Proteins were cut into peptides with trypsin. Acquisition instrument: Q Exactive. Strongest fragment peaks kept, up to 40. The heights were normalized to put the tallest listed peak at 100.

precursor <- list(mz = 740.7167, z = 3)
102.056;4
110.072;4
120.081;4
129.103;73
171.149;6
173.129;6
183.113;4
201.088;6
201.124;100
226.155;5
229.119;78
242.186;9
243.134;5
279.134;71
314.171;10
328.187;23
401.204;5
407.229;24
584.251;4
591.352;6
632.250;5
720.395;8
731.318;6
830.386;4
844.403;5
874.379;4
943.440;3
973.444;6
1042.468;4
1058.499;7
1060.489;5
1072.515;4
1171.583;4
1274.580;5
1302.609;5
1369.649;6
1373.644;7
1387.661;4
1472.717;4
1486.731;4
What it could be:
1. DLVVDMTHFIESLEAIKPY - 99%
Mods: none
Intensity explained: 70%
Bond coverage: 9 of 18
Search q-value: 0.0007
Assigned peaks: immonium E (102.056), immonium H (110.072), immonium F (120.081), int. EA (201.088), a2+ (201.124), int. KP (226.155), b2+ (229.119), int. IK (242.186), int. IE (243.134), y2+ (279.134), int. VVD (314.171), b3+ (328.187), int. SLEA (401.204), y3+ (407.229), y5+ (591.352), y6+ (720.395), b9+ (1058.499), b10+ (1171.583), b12-H2O+ (1369.649), b12+ (1387.661)